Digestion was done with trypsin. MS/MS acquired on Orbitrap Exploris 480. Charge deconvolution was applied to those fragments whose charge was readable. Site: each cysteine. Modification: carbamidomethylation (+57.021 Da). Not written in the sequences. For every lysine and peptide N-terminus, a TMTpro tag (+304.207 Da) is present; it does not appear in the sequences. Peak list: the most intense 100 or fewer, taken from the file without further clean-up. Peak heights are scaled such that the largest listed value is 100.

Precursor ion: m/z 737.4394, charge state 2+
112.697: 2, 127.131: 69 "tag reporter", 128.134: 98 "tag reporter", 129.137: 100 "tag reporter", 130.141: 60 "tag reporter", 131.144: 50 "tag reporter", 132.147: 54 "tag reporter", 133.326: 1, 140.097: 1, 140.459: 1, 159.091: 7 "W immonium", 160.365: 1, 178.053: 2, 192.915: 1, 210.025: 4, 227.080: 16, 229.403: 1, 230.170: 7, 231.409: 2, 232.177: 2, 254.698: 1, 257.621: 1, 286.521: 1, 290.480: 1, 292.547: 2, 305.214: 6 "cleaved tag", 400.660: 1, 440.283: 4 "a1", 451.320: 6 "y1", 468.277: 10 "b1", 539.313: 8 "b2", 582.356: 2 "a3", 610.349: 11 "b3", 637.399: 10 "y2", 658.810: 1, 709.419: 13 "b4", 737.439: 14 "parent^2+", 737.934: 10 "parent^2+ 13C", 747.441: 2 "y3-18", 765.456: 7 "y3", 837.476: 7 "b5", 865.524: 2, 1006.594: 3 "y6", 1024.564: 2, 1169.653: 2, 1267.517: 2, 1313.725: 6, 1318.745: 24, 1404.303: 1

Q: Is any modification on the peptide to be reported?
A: Modifications to report: none.

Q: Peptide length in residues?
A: Length: 7 residues.

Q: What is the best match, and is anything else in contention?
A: YAAVQWK - 99%

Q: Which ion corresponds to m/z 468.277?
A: The peak at m/z 468.277 comes from b1, that is, the first residue (Y), charge 1+.

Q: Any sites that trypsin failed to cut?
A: None present.

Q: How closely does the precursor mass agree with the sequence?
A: With a calculated m/z of 737.4391, the error comes to +0.4 ppm.

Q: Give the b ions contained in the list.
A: b1, b2, b3, b4 and b5.